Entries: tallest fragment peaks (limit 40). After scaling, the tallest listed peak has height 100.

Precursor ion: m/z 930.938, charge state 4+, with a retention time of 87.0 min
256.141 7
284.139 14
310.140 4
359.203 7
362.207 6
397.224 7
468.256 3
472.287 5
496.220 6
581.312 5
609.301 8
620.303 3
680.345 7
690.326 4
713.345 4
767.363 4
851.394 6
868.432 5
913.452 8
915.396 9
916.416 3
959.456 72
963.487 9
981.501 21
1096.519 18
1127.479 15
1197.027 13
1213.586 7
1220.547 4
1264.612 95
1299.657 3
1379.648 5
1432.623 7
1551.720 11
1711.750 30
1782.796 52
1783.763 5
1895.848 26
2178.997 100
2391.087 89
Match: TIFYATGNLYSVPDPWLAC[Carbamidomethyl]TADPAHPTC[Carbamidomethyl]ELPSR
Certainty: 0.90
Other contenders: -
Chemical formula: C167H246N42O51S2; Calculated mass: 3719.7389 Da; Matched intensity: 86%; Cleavages seen: 15 of 32; Source protein: Uncharacterized protein (SMACR_09311, A0A8S8ZN81); Residues: 278-310; Stretches of unproven order: T1-F3, Y4-N8, Y10-V12, P13-D14, P15-W16, T20-A21, P23-A24, P26-E29, P31-R33
Peak assignments: 284.139 [int. PW] | 310.140 [int. PDP] | 359.203 [y3] | 362.207 [b3] | 397.224 [int. PWL] | 472.287 [y4] | 496.220 [int. PDPW] | 609.301 [int. PDPWL] | 690.326 [y12^2] | 767.363 [y14-H2O^2] | 851.394 [b8-NH3] | 868.432 [b8] | 959.456 [y8] | 963.487 [b9-H2O] | 981.501 [b9] | 1096.519 [y9] | 1213.586 [b11-H2O] | 1264.612 [y11] | 1379.648 [y12] | 1551.720 [y14] | 1711.750 [y15] | 1782.796 [y16] | 1895.848 [y17] | 2178.997 [y19] | 2391.087 [y21]

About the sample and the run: Organism(s): Sordaria macrospora. Sample details: strain: R19027 (wild type); genotype: wild type; genome: PRJNA391581; material: mycelium; time: 7 days; medium: BMM liquid medium; method: trypsin digestion, pH 8. Digestion of the proteins employed trypsin.